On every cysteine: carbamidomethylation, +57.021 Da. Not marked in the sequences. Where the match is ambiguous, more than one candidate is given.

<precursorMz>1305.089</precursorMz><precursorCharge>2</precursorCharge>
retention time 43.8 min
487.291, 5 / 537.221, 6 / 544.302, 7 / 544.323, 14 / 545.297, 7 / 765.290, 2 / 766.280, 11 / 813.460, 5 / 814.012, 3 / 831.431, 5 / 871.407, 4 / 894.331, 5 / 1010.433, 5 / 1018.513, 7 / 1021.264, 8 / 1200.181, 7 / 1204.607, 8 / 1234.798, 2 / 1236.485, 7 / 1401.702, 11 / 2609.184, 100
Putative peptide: CFEAEQEVNEGLWGGLMDGPGVSK, probability 60%
Peak labels:
487.291, 5 "y5" / 537.221, 6 "unknown" / 544.302, 7 "y6" / 544.323, 14 "unknown" / 545.297, 7 "unknown" / 765.290, 2 "b6" / 766.280, 11 "unknown" / 813.460, 5 "unknown" / 814.012, 3 "unknown" / 831.431, 5 "unknown" / 871.407, 4 "unknown" / 894.331, 5 "b7" / 1010.433, 5 "unknown" / 1018.513, 7 "unknown" / 1021.264, 8 "unknown" / 1200.181, 7 "unknown" / 1204.607, 8 "unknown" / 1234.798, 2 "unknown" / 1236.485, 7 "b10" / 1401.702, 11 "unknown" / 2609.184, 100 "parent"

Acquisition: Sample source (organism): Caulobacter vibrioides NA1000. Conditions of this sample: strain: NA1000; material: whole cells. The proteins were cleaved with trypsin. Measurements were performed with timsTOF Pro as the instrument.